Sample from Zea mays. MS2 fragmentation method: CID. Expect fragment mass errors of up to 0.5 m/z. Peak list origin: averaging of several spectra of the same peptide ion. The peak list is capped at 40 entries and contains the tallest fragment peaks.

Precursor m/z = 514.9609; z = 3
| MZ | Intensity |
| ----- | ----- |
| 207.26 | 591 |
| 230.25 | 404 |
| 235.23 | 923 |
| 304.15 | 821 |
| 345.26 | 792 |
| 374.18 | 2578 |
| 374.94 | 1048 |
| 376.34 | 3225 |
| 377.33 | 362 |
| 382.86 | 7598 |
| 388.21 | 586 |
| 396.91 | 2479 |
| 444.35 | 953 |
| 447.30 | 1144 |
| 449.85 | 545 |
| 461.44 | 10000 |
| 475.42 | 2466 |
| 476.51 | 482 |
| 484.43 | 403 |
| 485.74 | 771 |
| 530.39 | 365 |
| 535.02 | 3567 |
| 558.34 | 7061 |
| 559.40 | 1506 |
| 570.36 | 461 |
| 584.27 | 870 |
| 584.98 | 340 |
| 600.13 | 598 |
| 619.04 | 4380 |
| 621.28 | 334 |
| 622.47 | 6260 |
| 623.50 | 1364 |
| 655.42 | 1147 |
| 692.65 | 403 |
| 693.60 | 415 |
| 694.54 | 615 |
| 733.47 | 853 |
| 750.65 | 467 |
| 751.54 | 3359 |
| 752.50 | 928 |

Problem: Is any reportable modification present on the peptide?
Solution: Yes, it has a TMT 6/10/11-plex tag on the N-terminus and a TMT 6/10/11-plex tag on K9.

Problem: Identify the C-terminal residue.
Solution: The residue is lysine (K).

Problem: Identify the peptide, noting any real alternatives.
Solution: [TMT6plex]-DVNPHEFVK[TMT6plex], confident, 99%

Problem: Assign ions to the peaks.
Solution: b(1) 345.26, y(1) 376.34, y(1) iso1 377.33, b(5)^2 396.91, b(2) 444.35, b(6)^2 461.44, y(2) 475.42, y(2) iso1 476.51, y(6)-18^2 484.43, a(3) 530.39, b(7)^2 535.02, b(3) 558.34, b(3) iso1 559.40, b(8)^2 584.27, y(8)^2 600.13, y(3) 622.47, y(3) iso1 623.50, b(4) 655.42, y(4)-18 733.47, y(4) 751.54, y(4) iso1 752.50

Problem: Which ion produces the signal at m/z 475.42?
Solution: The signal at m/z 475.42 corresponds to y(2), namely the last 2 residues (VK), charge 1+.

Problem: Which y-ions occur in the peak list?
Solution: y1, y2, y3, y4 and y8.

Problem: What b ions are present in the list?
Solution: b1, b2, b3, b4, b5, b6, b7 and b8.